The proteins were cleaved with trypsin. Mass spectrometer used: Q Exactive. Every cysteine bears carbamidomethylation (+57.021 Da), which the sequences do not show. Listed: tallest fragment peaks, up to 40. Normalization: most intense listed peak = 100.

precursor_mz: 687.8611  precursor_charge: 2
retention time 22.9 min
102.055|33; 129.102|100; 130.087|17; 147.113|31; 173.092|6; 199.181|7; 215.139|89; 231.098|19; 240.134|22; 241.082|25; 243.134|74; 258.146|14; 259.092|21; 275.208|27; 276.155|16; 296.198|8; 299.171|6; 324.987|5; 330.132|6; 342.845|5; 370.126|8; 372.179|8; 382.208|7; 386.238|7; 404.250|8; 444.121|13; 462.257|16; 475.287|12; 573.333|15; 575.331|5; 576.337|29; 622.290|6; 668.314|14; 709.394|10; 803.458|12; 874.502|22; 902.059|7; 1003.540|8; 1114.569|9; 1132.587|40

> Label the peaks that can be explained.
147.113 [y1] | 275.208 [y2] | 404.250 [y3] | 475.287 [y4] | 576.337 [y5] | 803.458 [y7] | 874.502 [y8] | 1003.540 [y9] | 1132.587 [y10] | 243.134 [b2] | 372.179 [b3] | 129.102 [y1-H2O] | 130.087 [y1-NH3] | 386.238 [y3-H2O] | 1114.569 [y10-H2O] | 215.139 [a2] | 173.092 [int(TA)] | 231.098 [int(EE-CO)] | 240.134 [int(EK-H2O)] | 241.082 [int(EE-H2O)] | 258.146 [int(EK)] | 259.092 [int(EE)] | 299.171 [int(ANL)] | 330.132 [int(EEA)] | 102.055 [imm E]

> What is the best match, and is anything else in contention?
{"IEEEANLTAEKK": "high"}